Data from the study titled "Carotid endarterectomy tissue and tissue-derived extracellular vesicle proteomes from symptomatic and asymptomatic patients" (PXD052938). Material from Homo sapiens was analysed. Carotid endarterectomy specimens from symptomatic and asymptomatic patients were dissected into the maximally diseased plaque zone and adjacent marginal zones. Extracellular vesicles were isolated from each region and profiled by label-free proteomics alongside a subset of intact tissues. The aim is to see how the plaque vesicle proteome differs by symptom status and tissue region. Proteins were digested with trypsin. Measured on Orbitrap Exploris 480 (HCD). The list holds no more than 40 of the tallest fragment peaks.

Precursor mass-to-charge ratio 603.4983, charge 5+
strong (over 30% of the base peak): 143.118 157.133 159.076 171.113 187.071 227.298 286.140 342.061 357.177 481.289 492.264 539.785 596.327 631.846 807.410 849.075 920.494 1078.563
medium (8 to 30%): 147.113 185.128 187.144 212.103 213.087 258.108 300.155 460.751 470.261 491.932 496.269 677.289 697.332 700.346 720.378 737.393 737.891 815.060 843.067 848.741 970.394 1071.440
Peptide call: VADALTN[+0.9840]AVAHVDDM[+15.9949]PNALSALSDLHAHK
Confidence: 75%
Close rivals: VADALTNAVAHVDDM[+15.9949]PN[+0.9840]ALSALSDLHAHK (prob. 10%)
Protein: Hemoglobin subunit alpha (HBA1, P69905)
Residues: 63-91
Protein's organism: Homo sapiens
Neutral mass: 3012.455 Da
Peak annotations (first sequence):
a2: 143.118
y1: 147.113
int(AL-28): 157.133
int(SA): 159.076
b2: 171.113
int(AL): 185.128
int(AD): 187.071
int(PN): 212.103
int(ADA): 258.108
b3: 286.140
int(DAL): 300.155
b4: 357.177
y8(2+): 460.751
b5: 470.261
y14(3+): 491.932
y4: 492.264
y9(2+): 496.269
y10(2+): 539.785
y11(2+): 596.327
y12(2+): 631.846
b14(2+): 697.332
y6: 720.378
y14(2+): 737.393
y14(2+) 13C: 737.891
y7: 807.410
y23(3+): 815.060
y24(3+): 848.741
y24(3+) 13C: 849.075
y8: 920.494
y10: 1078.563